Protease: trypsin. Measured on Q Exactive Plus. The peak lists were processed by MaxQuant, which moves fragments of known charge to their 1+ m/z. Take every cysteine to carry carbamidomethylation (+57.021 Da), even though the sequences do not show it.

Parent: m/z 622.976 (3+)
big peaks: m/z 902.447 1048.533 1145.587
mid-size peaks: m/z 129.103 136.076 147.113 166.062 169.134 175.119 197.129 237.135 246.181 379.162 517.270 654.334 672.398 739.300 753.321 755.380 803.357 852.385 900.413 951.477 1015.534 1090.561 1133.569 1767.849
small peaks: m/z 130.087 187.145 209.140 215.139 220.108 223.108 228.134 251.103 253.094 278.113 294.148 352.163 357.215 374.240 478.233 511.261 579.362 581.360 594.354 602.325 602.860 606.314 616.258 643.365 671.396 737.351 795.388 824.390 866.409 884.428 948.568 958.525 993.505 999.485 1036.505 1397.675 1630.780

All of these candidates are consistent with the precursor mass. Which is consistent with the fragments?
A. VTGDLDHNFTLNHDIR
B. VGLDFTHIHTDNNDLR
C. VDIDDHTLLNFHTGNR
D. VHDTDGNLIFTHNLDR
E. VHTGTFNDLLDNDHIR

VHDTDGNLIFTHNLDR, choice D.

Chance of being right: 99%
Assigned peaks: y1 at 175.12, a2 at 209.14, b2 at 237.14, b3 at 352.16, LIF internal at 374.24, y4 at 517.27, y5 at 654.33, b7 at 739.30, y6 at 755.38, a8 at 824.39, b8 at 852.39, y15++ at 884.43, y7 at 902.45, y8 at 1015.53, y12-NH3 at 1397.68, y14 at 1630.78, y15 at 1767.85